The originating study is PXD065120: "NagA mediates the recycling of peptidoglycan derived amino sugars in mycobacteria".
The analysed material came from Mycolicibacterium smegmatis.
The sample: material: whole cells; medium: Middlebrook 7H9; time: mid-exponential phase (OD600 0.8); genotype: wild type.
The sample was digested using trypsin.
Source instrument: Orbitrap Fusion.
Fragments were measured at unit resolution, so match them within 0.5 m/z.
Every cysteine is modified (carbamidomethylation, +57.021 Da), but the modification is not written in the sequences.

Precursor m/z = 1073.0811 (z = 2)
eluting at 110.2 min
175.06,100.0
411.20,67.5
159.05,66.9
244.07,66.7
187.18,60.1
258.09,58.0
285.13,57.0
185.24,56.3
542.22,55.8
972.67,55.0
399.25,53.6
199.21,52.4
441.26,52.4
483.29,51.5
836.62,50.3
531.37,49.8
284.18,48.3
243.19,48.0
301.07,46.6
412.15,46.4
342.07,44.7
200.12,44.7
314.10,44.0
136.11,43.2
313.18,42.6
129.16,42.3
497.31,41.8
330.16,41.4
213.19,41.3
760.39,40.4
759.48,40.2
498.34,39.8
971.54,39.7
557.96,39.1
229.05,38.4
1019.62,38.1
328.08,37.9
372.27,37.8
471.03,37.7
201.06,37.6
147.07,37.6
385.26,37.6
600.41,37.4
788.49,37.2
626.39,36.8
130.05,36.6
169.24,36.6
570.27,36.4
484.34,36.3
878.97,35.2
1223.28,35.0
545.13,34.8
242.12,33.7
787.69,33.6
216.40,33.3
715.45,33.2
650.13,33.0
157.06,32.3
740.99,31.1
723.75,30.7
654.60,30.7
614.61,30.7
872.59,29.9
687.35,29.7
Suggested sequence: ASGINVSFADLVVLGGNVGVEK - fairly confident, 90%
PTMs: none
Precursor mass error: -0.0 ppm
Protein's organism: Mycolicibacterium smegmatis
Annotated peaks:
ion	m/z
y1	147.07
b2	159.05
y5	531.37
b6	542.22
y13^2	650.13
y8	759.48
y9	872.59
y10	971.54